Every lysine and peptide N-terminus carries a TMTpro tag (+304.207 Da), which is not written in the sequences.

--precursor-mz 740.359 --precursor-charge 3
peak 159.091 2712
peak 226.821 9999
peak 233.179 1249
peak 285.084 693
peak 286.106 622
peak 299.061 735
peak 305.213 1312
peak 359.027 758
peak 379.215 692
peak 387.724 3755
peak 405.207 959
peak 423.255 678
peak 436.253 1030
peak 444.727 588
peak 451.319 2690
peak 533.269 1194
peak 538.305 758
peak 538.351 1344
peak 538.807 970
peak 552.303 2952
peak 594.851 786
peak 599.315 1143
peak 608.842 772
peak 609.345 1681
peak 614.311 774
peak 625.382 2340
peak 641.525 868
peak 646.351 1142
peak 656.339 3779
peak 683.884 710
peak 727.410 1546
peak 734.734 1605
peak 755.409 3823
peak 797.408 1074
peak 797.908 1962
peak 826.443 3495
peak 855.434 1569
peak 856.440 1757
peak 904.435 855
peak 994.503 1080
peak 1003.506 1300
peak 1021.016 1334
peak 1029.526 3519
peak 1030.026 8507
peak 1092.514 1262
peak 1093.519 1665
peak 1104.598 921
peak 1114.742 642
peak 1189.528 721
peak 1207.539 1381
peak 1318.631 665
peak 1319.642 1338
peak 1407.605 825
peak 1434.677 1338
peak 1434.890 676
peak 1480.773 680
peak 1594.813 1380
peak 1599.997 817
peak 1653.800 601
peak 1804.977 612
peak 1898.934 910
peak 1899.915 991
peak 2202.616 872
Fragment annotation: 405.21 y3 +TER; 533.27 y4 +Q; 646.35 y5 +I; 904.44 y7 +EE; 1092.51 y9 +ST; 1207.54 y10 +D; 436.25 b1 +M; 599.32 b2 +Y; 656.34 b3 +G; 755.41 b4 +V; 826.44 b5 +A; 1189.53 y10-H2O; 994.50 b6-H2O; 727.41 a4; 159.09 immonium W; 305.21 tag ion; 1093.52 y9 M+1
What it could be:
1) MYGVAWDSTEEIQTER 0.99
Elemental formula: C90[13C]7H148N22[15N]2O33S
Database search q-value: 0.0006
Source protein: histidine kinase (Bd1657, Q6MMH4)
Taxon: Bdellovibrio bacteriovorus
Residues whose order the peaks leave open: S8-T9, T14-R16

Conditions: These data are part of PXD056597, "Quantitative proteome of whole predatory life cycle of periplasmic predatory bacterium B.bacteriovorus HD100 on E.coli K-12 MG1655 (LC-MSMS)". The sample material stems from Bdellovibrio bacteriovorus HD100. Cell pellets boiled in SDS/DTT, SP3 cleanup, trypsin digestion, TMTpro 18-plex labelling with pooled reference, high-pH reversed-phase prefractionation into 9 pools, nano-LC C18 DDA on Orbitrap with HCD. The sample: strain: HD100 and K-12 MG1655; material: cell pellet; genotype: wild type; medium: Ca/HEPES buffer. Digestion: trypsin. Instrument = Orbitrap Fusion Lumos.